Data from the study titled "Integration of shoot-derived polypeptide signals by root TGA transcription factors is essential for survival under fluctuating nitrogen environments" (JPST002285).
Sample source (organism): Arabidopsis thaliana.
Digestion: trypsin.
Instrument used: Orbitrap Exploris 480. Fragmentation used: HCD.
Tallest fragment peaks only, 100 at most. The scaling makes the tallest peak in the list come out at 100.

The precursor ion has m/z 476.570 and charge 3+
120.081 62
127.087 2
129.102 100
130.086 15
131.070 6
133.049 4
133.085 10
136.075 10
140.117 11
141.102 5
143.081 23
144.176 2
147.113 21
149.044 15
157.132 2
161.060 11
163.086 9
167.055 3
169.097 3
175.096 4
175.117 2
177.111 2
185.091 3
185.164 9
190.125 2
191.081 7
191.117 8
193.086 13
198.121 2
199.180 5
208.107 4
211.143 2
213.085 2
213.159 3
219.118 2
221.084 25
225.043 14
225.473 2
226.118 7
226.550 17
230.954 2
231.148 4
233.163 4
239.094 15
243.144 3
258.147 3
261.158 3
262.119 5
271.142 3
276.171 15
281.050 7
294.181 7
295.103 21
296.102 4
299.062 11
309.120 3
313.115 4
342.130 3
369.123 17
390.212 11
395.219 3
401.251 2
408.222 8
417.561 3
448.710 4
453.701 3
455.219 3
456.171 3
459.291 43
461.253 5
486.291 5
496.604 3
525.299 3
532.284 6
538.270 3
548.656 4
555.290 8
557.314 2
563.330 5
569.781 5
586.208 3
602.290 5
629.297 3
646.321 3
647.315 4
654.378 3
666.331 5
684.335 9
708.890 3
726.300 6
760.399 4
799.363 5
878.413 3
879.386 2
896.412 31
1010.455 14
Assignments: 147.113 is y1 +K, 294.181 is y2 +F, 408.222 is y3 +N, 555.290 is y4 +F, 684.335 is y5 +E, 799.363 is y6 +D, 896.412 is y7 +P, 448.710 is y7++, 1010.455 is y8 +N, 569.781 is y9++ +K, 143.081 is b2 +AA, 532.284 is b5 +FKN, 129.102 is y1-H2O, 130.086 is y1-NH3, 276.171 is y2-H2O, 390.212 is y3-H2O, 538.270 is y4-NH3, 666.331 is y5-H2O, 878.413 is y7-H2O, 879.386 is y7-NH3, 342.130 is int(PDE), 456.171 is int(NPDE), 461.253 is int(AFKN), 120.081 is immonium F
Proposed peptide: AAFKNPDEFNFK (confident, 99%)
PTMs: none
Monoisotopic mass: 1426.6881 Da
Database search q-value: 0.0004
Source protein: Probable U3 small nucleolar RNA-associated protein 11 (At3g60360, Q9M223)
Order taken from the database: none